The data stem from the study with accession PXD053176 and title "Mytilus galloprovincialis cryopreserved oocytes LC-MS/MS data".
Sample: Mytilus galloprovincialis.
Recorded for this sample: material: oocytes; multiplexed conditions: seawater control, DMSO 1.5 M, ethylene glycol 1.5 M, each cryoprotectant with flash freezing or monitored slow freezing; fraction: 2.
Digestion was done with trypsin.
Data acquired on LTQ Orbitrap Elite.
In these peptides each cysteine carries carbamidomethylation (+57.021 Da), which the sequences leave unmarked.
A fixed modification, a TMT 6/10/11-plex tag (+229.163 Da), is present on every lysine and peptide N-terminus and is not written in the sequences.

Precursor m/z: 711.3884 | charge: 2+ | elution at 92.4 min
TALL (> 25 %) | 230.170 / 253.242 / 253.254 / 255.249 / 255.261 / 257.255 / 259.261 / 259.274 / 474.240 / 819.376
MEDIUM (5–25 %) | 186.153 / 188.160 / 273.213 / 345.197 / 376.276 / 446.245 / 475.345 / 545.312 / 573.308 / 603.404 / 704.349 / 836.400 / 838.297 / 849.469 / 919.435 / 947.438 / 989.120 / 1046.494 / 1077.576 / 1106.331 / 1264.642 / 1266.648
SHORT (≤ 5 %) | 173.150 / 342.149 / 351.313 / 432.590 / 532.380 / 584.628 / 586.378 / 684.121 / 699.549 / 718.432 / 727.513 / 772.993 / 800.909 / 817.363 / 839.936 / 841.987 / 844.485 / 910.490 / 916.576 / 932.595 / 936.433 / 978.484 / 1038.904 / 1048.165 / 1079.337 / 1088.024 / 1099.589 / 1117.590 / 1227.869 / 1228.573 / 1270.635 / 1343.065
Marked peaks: 376.28 (y_1 +K) | 475.35 (y_2 +V) | 603.40 (y_3 +Q) | 718.43 (y_4 +D) | 849.47 (y_5 +M) | 1077.58 (y_7 +EV) | 345.20 (b_1 +D) | 474.24 (b_2 +E) | 573.31 (b_3 +V) | 704.35 (b_4 +M) | 819.38 (b_5 +D) | 947.44 (b_6 +Q) | 1046.49 (b_7 +V) | 586.38 (y_3-NH3) | 446.25 (a_2) | 545.31 (a_3) | 919.44 (a_6) | 230.17 (intact tag)
Possible peptides: {"DEVMDQVK": 0.99}
Modified residues: only the fixed ones
Elemental formula: C55[13C]8H106N12[15N]2O20S
Calculated monoisotopic mass: 1420.7638 Da
Error: -1.1 ppm
Share of listed intensity explained: 33%
Bond coverage: 7 of 7
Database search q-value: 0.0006
Protein match: Mitochondrial import inner membrane translocase subunit (MGAL_10B008622, A0A8B6FGV3)
Neutral mass: 1420.762 Da